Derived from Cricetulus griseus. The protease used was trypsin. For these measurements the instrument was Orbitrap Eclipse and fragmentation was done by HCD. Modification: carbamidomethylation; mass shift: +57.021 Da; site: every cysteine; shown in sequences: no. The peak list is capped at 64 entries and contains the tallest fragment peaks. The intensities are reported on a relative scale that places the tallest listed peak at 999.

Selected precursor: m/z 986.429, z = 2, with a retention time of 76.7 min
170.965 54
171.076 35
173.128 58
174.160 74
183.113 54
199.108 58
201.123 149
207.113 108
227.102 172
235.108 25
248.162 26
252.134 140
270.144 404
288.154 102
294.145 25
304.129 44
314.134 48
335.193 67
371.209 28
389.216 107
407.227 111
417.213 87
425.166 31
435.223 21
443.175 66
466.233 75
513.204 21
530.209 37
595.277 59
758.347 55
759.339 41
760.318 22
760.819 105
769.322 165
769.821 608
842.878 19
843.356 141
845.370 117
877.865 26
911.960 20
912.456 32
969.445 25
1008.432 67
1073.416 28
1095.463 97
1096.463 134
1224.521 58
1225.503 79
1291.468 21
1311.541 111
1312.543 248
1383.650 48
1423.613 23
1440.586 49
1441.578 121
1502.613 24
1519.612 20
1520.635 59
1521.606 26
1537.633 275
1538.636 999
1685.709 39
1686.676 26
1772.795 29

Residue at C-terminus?
The residue is lysine (K).

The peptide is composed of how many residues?
It contains 17 residues.

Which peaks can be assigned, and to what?
173.13 = a_2; 183.11 = b_2-H2O; 201.12 = b_2; 248.16 = y_2; 270.14 = b_3-H2O; 288.15 = b_3; 314.13 = internal PES; 335.19 = y_3; 407.23 = a_4; 417.21 = b_4-H2O; 435.22 = b_4; 443.18 = internal PESE; 466.23 = y_4; 530.21 = internal PESES; 595.28 = y_5; 758.35 = y_6; 760.32 = y_13-H2O²⁺; 760.82 = y_13-NH3²⁺; 769.32 = y_13²⁺; 845.37 = y_7; 877.87 = y_15-NH3²⁺; 1008.43 = y_8; 1095.46 = y_9; 1224.52 = y_10; 1311.54 = y_11; 1440.59 = y_12; 1519.61 = y_13-H2O; 1537.63 = y_13

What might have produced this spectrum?
ISSFPESESYSYEMSTK
Match probability: 99%

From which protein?
Microtubule-associated protein 1B isoform X2 (Map1b, A0A9J7GQS9), residues 2045 to 2061; it is shared, with other genes numbering 1.

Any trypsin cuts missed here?
Zero missed sites.

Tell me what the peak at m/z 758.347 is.
The peak at m/z 758.347 comes from y_6, that is, the last 6 residues (YEMSTK), charge 1+.

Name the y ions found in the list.
y2, y3, y4, y5, y6, y7, y8, y9, y10, y11, y12 and y13.